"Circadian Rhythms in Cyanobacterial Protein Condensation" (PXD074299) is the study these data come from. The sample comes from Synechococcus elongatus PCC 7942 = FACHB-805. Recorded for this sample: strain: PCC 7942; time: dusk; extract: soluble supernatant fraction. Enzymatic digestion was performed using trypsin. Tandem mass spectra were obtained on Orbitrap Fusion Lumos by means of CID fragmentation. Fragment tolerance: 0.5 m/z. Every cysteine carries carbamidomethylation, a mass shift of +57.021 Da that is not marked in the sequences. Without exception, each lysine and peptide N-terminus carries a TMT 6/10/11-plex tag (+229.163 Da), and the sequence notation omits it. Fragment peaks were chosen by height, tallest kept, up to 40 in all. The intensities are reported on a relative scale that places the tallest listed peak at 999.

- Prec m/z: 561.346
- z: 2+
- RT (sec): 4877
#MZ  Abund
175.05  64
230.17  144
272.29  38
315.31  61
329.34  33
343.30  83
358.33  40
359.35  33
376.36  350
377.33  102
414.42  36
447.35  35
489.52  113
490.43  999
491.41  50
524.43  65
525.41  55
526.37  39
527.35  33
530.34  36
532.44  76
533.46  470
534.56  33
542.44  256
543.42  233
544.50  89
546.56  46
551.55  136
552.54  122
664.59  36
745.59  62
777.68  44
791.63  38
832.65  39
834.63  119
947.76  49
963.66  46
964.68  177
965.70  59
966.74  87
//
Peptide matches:
- FSLSLGLR, 90%
Modified residues: only the fixed ones
Share of listed intensity explained: 10%
Cleavages seen: 5 of 7
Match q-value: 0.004
Protein match: Rqc2 homolog RqcH (rqcH, Q31PG3)
Protein positions: 34-41
Species: Synechococcus elongatus
Explained peaks: 377.33 b1, 447.35 b2-NH3, 664.59 b4, 745.59 y7, 777.68 b5, 834.63 b6, 947.76 b7